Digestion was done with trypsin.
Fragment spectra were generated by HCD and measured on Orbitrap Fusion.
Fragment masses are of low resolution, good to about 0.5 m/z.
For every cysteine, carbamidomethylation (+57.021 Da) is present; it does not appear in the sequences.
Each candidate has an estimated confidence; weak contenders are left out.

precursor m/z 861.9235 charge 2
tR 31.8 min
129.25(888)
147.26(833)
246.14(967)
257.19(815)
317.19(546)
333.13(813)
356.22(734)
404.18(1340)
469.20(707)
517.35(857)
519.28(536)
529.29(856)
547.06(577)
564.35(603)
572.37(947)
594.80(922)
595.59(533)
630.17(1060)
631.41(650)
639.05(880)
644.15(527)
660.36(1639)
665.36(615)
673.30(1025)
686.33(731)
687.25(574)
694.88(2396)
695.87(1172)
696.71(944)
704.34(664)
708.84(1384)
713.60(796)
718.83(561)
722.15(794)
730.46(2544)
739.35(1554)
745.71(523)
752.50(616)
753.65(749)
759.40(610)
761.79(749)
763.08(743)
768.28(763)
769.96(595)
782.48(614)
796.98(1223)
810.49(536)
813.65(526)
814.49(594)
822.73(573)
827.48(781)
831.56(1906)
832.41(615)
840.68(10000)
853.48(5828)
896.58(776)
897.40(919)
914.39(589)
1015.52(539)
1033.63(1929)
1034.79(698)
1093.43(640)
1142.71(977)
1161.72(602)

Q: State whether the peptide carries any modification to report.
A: Yes - carbamylation on the N-terminus.

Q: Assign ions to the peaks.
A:
- y9, 1033.63
- b11^2, 660.36
- b13^2, 739.35
- y4, 404.18
- y14^2, 796.98
- y6, 630.17
- b6-NH3, 673.30
- y2, 246.14
- y10-H2O^2, 572.37
- y5, 517.35
- y1, 147.26
- b3, 333.13
- b7, 827.48
- y8, 896.58
- y9 M+1, 1034.79
- b9, 1093.43
- y7, 759.40
- y10, 1161.72
- y3, 317.19
- y9-H2O, 1015.52

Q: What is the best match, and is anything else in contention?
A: (+43.01)-SSDTQQHHELLSAVK
Probability correct: 0.85

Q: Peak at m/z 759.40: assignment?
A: The signal at m/z 759.40 corresponds to y7, namely the last 7 residues (ELLSAVK), charge 1+.

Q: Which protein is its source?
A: Uncharacterized protein (BK022_04905, A0A1S1PA94), residues 2 to 16.